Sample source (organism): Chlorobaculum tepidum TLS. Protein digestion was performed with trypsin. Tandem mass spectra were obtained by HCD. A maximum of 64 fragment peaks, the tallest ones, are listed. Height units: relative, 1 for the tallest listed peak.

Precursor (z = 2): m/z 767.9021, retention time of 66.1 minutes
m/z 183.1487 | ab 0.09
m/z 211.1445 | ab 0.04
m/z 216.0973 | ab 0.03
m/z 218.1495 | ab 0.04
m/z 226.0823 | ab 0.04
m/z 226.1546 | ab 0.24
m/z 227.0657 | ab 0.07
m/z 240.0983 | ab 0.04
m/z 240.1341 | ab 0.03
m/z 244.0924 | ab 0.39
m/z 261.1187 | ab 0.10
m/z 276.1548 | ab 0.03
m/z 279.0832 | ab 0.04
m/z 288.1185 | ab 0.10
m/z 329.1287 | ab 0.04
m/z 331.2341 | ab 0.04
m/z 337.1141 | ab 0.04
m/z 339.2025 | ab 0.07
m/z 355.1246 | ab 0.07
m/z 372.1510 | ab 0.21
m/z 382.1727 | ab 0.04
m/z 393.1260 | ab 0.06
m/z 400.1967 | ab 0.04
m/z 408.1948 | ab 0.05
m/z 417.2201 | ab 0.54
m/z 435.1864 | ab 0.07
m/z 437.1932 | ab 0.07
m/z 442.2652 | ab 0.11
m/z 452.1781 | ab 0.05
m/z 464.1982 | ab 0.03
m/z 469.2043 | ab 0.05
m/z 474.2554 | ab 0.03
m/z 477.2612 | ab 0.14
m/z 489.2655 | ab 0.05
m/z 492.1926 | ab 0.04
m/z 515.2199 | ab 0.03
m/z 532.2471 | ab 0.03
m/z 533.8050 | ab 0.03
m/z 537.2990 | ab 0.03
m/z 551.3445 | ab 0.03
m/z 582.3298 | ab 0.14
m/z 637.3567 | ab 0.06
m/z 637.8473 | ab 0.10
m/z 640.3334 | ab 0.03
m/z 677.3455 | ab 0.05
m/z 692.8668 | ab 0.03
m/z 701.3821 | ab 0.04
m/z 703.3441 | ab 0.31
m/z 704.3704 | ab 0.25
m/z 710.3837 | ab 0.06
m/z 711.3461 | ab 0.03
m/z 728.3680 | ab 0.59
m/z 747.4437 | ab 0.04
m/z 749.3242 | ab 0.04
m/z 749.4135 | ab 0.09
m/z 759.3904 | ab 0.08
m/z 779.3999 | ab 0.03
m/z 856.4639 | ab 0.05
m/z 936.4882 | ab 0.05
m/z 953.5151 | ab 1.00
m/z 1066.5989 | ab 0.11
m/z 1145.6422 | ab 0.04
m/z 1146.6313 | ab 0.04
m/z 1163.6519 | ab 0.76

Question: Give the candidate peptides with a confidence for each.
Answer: DQQPLPKPVDGGQR
Reliability: 0.99

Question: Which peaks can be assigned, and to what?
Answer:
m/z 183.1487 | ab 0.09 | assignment int(PL-CO)
m/z 211.1445 | ab 0.04 | assignment int(PL)
m/z 216.0973 | ab 0.03 | assignment a2
m/z 218.1495 | ab 0.04 | assignment unassigned
m/z 226.0823 | ab 0.04 | assignment b2-H2O
m/z 226.1546 | ab 0.24 | assignment int(PK)
m/z 227.0657 | ab 0.07 | assignment b2-NH3
m/z 240.0983 | ab 0.04 | assignment unassigned
m/z 240.1341 | ab 0.03 | assignment unassigned
m/z 244.0924 | ab 0.39 | assignment b2
m/z 261.1187 | ab 0.10 | assignment unassigned
m/z 276.1548 | ab 0.03 | assignment unassigned
m/z 279.0832 | ab 0.04 | assignment unassigned
m/z 288.1185 | ab 0.10 | assignment unassigned
m/z 329.1287 | ab 0.04 | assignment unassigned
m/z 331.2341 | ab 0.04 | assignment unassigned
m/z 337.1141 | ab 0.04 | assignment unassigned
m/z 339.2025 | ab 0.07 | assignment int(QPL)
m/z 355.1246 | ab 0.07 | assignment b3-NH3
m/z 372.1510 | ab 0.21 | assignment b3
m/z 382.1727 | ab 0.04 | assignment unassigned
m/z 393.1260 | ab 0.06 | assignment unassigned
m/z 400.1967 | ab 0.04 | assignment y4-NH3
m/z 408.1948 | ab 0.05 | assignment unassigned
m/z 417.2201 | ab 0.54 | assignment y4
m/z 435.1864 | ab 0.07 | assignment unassigned
m/z 437.1932 | ab 0.07 | assignment unassigned
m/z 442.2652 | ab 0.11 | assignment unassigned
m/z 452.1781 | ab 0.05 | assignment b4-NH3
m/z 464.1982 | ab 0.03 | assignment unassigned
m/z 469.2043 | ab 0.05 | assignment b4
m/z 474.2554 | ab 0.03 | assignment unassigned
m/z 477.2612 | ab 0.14 | assignment y9++
m/z 489.2655 | ab 0.05 | assignment unassigned
m/z 492.1926 | ab 0.04 | assignment unassigned
m/z 515.2199 | ab 0.03 | assignment y5-NH3
m/z 532.2471 | ab 0.03 | assignment y5
m/z 533.8050 | ab 0.03 | assignment y10++
m/z 537.2990 | ab 0.03 | assignment int(PKPVD)
m/z 551.3445 | ab 0.03 | assignment unassigned
m/z 582.3298 | ab 0.14 | assignment y11++
m/z 637.3567 | ab 0.06 | assignment y12-H2O++
m/z 637.8473 | ab 0.10 | assignment y12-NH3++
m/z 640.3334 | ab 0.03 | assignment unassigned
m/z 677.3455 | ab 0.05 | assignment unassigned
m/z 692.8668 | ab 0.03 | assignment unassigned
m/z 701.3821 | ab 0.04 | assignment y13-H2O++
m/z 703.3441 | ab 0.31 | assignment unassigned
m/z 704.3704 | ab 0.25 | assignment unassigned
m/z 710.3837 | ab 0.06 | assignment y13++
m/z 711.3461 | ab 0.03 | assignment y7-NH3
m/z 728.3680 | ab 0.59 | assignment y7
m/z 747.4437 | ab 0.04 | assignment unassigned
m/z 749.3242 | ab 0.04 | assignment unassigned
m/z 749.4135 | ab 0.09 | assignment unassigned
m/z 759.3904 | ab 0.08 | assignment parent-NH3++
m/z 779.3999 | ab 0.03 | assignment unassigned
m/z 856.4639 | ab 0.05 | assignment y8
m/z 936.4882 | ab 0.05 | assignment y9-NH3
m/z 953.5151 | ab 1.00 | assignment y9
m/z 1066.5989 | ab 0.11 | assignment y10
m/z 1145.6422 | ab 0.04 | assignment y11-H2O
m/z 1146.6313 | ab 0.04 | assignment y11-NH3
m/z 1163.6519 | ab 0.76 | assignment y11

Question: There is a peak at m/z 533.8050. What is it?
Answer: The m/z 533.8050 peak is y10++, meaning the last 10 residues (LPKPVDGGQR), charge 2+.

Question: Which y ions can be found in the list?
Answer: y4, y5, y7, y8, y9, y10, y11 and y13.

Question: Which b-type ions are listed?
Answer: b2, b3 and b4.

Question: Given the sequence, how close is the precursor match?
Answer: The error is -0.2 ppm, given a calculated m/z of 767.9023.